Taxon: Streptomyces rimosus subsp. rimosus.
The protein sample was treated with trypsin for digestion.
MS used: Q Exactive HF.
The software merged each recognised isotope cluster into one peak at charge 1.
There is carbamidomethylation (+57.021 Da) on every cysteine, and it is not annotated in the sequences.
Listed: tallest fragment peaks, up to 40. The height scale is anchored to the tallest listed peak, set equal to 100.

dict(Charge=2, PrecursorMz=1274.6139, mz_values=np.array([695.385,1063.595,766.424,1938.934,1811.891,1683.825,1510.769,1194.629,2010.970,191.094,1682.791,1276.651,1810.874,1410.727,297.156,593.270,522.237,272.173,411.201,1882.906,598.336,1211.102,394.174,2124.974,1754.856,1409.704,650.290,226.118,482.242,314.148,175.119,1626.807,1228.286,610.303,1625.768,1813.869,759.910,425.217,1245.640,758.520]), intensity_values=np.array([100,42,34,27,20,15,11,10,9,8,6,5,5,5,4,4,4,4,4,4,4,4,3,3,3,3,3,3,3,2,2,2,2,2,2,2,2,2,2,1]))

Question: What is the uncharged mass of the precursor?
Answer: 2547.213 Da, i.e. (m/z − 1.00728) × 2.

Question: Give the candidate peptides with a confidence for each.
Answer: GAPAGANAGAGAGDTSQMPTVAPPTGAPR [99%]

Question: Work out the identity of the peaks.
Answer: 175.119 y(1); 226.118 b(3); 272.173 y(2); 297.156 b(4); 314.148 AGAN internal; 411.201 PAGAN internal; 425.217 b(6); 522.237 b(7)-NH3; 593.270 b(8)-NH3; 598.336 y(6); 610.303 b(8); 650.290 b(9)-NH3; 695.385 y(7); 766.424 y(8); 1063.595 y(11); 1194.629 y(12); 1409.704 y(14); 1510.769 y(15); 1625.768 y(16); 1682.791 y(17); 1810.874 y(19); 1938.934 y(21)

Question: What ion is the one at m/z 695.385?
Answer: The peak at m/z 695.385 belongs to y(7), i.e. the last 7 residues (PPTGAPR), charge 1+.

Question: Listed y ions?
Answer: y1, y2, y6, y7, y8, y11, y12, y14, y15, y16, y17, y19 and y21.

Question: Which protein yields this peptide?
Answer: histidine kinase (SRIMR7_11475, A0ABY3YXP7), residues 809 to 837.